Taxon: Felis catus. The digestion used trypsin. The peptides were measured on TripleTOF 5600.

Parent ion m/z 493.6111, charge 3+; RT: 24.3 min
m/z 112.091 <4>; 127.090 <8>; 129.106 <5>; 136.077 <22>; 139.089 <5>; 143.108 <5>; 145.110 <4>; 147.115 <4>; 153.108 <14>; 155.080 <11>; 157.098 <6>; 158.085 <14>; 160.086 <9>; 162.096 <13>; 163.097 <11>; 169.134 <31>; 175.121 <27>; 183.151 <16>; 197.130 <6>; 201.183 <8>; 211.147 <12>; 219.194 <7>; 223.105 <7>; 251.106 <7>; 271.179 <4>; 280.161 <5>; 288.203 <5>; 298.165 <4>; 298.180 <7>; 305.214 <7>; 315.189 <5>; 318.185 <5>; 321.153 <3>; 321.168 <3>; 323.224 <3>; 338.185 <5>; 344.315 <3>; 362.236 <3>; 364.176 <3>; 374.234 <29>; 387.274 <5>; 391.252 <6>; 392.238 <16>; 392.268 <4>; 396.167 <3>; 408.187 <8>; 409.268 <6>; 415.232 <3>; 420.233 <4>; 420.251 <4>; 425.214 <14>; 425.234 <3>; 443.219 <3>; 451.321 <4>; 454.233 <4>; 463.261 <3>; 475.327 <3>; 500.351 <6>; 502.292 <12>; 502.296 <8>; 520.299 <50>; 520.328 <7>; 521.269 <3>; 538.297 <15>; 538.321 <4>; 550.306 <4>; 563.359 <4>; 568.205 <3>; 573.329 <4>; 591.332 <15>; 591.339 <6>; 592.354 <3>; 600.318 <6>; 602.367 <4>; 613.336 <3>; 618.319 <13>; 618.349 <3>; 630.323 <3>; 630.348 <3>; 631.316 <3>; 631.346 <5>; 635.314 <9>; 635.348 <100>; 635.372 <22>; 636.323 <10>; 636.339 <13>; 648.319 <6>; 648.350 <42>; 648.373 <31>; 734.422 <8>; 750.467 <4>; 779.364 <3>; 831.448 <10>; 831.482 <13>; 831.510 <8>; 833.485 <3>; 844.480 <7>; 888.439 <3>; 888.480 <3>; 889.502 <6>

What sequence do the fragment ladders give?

Precursor m/z 493.6111 at 3+ works out to 1477.811 Da neutral mass.

The y series goes from the C-terminus, and its starting value is water plus a proton (19.018):
y1 175.121: +156.103 = R
y2 338.185: +163.064 = Y
y3 425.214: +87.029 = S
y4 538.297: +113.083 = L/I
y5 635.348: +97.051 = P
y6 734.422: +99.074 = V
y7 831.482: +97.060 = P
Beyond the last y ion, up to the whole peptide (MH+): 647.34 = a stretch of undetermined residues

b series from the N-terminal end, starting value H+ (1.007):
b1 392.238: +391.231 = S with the terminal +304.21
b2 520.299: +128.061 = Q
b3 591.339: +71.040 = A
b4 648.373: +57.034 = G
b6 844.480: +196.107 = possibly P + V (order not shown)

The matching peptide is [iTRAQ8plex]-SQAGPVPLSYR; 1477.820 Da is its calculated mass. Telling L from I takes more than these masses.

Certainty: 0.99
Fragment ions:
136.08 → immonium Y
155.08 → internal GP
169.13 → internal PV-CO
175.12 → y1
197.13 → internal PV
305.21 → intact tag
318.19 → y5^2+
321.15 → y2-NH3
338.19 → y2
392.24 → b1
408.19 → y3-NH3
425.21 → y3
502.29 → b2-H2O
520.30 → b2
521.27 → y4-NH3
538.30 → y4
573.33 → b3-H2O
591.34 → b3
618.32 → y5-NH3
630.35 → b4-H2O
631.35 → b4-NH3
635.35 → y5
648.37 → b4
734.42 → y6
831.48 → y7
844.48 → b6
888.48 → y8